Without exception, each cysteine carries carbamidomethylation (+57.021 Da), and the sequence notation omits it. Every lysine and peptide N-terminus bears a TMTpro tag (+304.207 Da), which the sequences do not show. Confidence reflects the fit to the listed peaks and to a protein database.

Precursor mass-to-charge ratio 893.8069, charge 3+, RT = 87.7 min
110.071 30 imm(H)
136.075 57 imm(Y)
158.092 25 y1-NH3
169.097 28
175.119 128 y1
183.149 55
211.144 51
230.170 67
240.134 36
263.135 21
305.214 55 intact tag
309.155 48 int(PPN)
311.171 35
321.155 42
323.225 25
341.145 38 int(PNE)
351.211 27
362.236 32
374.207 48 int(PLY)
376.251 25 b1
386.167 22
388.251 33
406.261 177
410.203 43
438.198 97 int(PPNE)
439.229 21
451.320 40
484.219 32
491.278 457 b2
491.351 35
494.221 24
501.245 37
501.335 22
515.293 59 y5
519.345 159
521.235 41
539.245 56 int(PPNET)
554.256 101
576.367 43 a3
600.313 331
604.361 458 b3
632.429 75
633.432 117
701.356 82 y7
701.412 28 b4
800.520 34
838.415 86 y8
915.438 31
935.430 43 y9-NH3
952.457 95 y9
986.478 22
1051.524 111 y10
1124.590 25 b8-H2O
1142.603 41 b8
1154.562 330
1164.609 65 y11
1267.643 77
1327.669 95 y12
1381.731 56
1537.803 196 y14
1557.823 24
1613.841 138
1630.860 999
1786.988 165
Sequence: ADIPPNETPLYLVNHGESGPVR
Chance of being right: 99%
Other possibilities: -
Mods: only the fixed ones
Molecular formula: C113[13C]7H188N30[15N]2O37
Intensity explained: 41%
Cleavages seen: 13 of 21
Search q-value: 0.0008
Neutral mass: 2678.399 Da
Termini: one end was not made by the enzyme
Residues whose order the peaks leave open: P5-T8, P9-L10, G16-E17, S18-V21

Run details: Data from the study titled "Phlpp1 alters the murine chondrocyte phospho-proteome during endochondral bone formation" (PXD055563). Sample from Mus musculus. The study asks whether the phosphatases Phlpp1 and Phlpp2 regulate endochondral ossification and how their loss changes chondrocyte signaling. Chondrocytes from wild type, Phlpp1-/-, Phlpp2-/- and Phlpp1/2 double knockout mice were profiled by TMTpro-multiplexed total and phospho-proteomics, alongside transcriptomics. The sample: material: chondrocytes; extract: total protein (unenriched); fraction: 09. The sample was digested using trypsin. Run on Orbitrap Fusion Lumos.